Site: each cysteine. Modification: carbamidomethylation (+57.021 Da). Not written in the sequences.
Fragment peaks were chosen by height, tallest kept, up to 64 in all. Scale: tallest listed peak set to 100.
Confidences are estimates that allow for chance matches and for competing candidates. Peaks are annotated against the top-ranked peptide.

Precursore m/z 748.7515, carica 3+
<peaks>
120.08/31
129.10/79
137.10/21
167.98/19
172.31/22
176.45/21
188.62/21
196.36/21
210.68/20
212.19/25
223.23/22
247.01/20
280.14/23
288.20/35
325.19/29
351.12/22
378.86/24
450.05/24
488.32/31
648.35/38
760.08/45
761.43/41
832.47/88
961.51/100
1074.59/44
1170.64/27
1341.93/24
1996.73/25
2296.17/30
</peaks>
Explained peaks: 288.20 is y2+; 488.32 is y4+; 648.35 is y5+; 761.43 is y6+; 832.47 is y7+; 961.51 is y8+; 1074.59 is y9+; 120.08 is imm(F)
Likeliest peptide: IKPNIFATEGVIEALCSLLR, 0.90
Formula: C101H170N26O29S; Error: -0.9 ppm; Share of listed intensity explained: 42%; Bond coverage: 7 of 19; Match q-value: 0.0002; Protein match: Integrator complex subunit 1 (Ints1, Q6P4S8); Protein positions: 170-189; Residues whose order the peaks leave open: I1-V11, S17-L18, L19-R20

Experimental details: The sample originates from Mus musculus. The sample: strain: E14 embryonic stem cells; material: nuclear extract; genotype: endogenous N-terminal FLAG-HA-tagged Kat6b; treatment: FLAG affinity purification, bait KAT6B; extract: anti-FLAG pull-down eluate, in-gel trypsin digest. The peptides come from proteins digested with trypsin. Note that the data were acquired on Orbitrap Fusion Lumos with HCD fragmentation.